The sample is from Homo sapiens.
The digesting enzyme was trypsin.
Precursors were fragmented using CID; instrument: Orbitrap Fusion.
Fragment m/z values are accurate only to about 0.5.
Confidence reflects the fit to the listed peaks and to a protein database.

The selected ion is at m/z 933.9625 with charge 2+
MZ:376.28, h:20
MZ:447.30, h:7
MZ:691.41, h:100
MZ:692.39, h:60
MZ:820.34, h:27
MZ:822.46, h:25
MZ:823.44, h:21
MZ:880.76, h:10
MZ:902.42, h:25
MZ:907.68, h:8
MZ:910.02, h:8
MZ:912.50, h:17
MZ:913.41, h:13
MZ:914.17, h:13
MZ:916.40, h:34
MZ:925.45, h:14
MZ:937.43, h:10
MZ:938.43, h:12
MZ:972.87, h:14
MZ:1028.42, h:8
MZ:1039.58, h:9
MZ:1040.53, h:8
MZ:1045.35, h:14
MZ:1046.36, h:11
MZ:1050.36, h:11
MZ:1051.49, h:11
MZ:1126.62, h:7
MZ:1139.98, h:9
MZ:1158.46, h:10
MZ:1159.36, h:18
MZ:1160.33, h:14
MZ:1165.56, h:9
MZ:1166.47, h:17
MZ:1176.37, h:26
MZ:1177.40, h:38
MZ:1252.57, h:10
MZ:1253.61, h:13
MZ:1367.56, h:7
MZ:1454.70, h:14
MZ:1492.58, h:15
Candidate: DLGQSNSDLDMPFAK(tmt) (near certain)
Modifications: a TMT 6/10/11-plex tag on K15
Chemical formula: C77[13C]4H128N19[15N]O28S
Mass error: +3.9 ppm
Share of listed intensity explained: 47%
Bond coverage: 8 of 14
From protein: Liprin-beta-1 (PPFIBP1, Q86W92)
Location: 632-646
Peak annotations: [(376.28, "y1"), (447.30, "y2"), (691.41, "y4"), (822.46, "y5"), (937.43, "y6"), (1165.56, "y8"), (1252.57, "y9"), (820.34, "y13²⁺"), (1045.35, "b10"), (1176.37, "b11"), (1028.42, "b10-NH3"), (1158.46, "b11-H2O"), (1159.36, "b11-NH3"), (902.42, "a9"), (1046.36, "b10 iso1"), (1160.33, "b11-NH3 iso1")]